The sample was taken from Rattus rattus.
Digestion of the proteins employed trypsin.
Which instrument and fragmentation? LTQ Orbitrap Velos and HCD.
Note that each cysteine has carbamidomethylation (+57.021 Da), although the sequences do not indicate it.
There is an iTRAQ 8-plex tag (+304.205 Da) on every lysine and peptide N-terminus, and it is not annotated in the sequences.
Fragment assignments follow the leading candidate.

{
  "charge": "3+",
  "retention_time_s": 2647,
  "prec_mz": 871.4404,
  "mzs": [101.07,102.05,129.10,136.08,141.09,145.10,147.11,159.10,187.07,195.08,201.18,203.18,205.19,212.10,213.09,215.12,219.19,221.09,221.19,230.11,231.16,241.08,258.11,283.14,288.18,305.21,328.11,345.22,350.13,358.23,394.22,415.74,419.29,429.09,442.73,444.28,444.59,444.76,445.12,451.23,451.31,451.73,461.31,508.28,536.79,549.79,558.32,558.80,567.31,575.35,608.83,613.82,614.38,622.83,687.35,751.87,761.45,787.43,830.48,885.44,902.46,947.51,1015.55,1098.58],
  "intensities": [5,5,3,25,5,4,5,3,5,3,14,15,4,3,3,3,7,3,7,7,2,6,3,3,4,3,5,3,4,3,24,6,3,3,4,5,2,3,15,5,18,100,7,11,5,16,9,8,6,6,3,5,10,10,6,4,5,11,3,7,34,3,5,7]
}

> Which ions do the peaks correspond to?
y1+ +K at 451.31 | y2+ +Y at 614.38 | y3+ +F at 761.45 | y5+ +GE at 947.51 | b1+ +R at 461.31 | b1++ at 231.16 | b2+ +N at 575.35 | b2++ at 288.18 | b4+ +PD at 787.43 | b4++ at 394.22 | b5+ +D at 902.46 | b5++ at 451.73 | b6+ +I at 1015.55 | b6++ at 508.28 | b7++ +T at 558.80 | b8++ +Q at 622.83 | b9++ +E at 687.35 | b10++ +E at 751.87 | b2-NH3+ at 558.32 | b5-NH3+ at 885.44 | b5-H2O++ at 442.73 | b7-H2O+ at 1098.58 | b7-H2O++ at 549.79 | b8-H2O++ at 613.82 | int GE at 187.07 | int NP at 212.10 | int PD at 213.09 | int YG at 221.09 | int TQ at 230.11 | int QE at 258.11 | int PDD at 328.11 | int EYG at 350.13 | imm Q at 101.07 | imm E at 102.05 | imm Y at 136.08 | cleaved tag at 305.21

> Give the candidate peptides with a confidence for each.
RNPDDITQEEYGEFYK (confidence 0.99)